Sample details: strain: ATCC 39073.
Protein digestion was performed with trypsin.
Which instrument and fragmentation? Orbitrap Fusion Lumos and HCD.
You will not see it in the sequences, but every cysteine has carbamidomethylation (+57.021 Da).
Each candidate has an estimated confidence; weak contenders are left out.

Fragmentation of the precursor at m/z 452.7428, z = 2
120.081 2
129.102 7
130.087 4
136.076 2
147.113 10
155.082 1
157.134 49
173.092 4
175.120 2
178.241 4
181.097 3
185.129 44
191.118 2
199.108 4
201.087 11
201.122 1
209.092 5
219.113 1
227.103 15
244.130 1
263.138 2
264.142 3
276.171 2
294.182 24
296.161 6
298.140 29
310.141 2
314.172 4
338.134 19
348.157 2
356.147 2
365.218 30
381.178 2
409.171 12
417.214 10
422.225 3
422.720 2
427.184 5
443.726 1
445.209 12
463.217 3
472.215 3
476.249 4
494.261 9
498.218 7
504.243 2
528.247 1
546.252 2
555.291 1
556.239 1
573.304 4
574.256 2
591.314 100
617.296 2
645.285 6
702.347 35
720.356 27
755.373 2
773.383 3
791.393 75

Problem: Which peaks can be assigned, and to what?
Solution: 147.113 is y1; 294.182 is y2; 365.218 is y3; 494.261 is y4; 591.314 is y5; 296.161 is y5(2+); 720.356 is y6; 791.393 is y7; 185.129 is b2; 314.172 is b3; 129.102 is y1-H2O; 130.087 is y1-NH3; 276.171 is y2-H2O; 476.249 is y4-H2O; 573.304 is y5-H2O; 702.347 is y6-H2O; 773.383 is y7-H2O; 157.134 is a2; 173.092 is AE-CO internal; 191.118 is AF-CO internal; 199.108 is EP-CO internal; 201.087 is AE internal; 209.092 is EP-H2O internal; 219.113 is AF internal; 227.103 is EP internal; 298.140 is AEP internal; 338.134 is EPE-H2O internal; 348.157 is EAF internal; 356.147 is EPE internal; 427.184 is AEPE internal; 445.209 is PEAF internal; 120.081 is Imm-F

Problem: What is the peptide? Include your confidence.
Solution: IAEPEAFK (99%)

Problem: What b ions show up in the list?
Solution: b2 and b3.

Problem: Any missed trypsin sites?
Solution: No missed sites.

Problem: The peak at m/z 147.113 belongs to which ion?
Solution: m/z 147.113: y1, the last residue (K), charge 1+.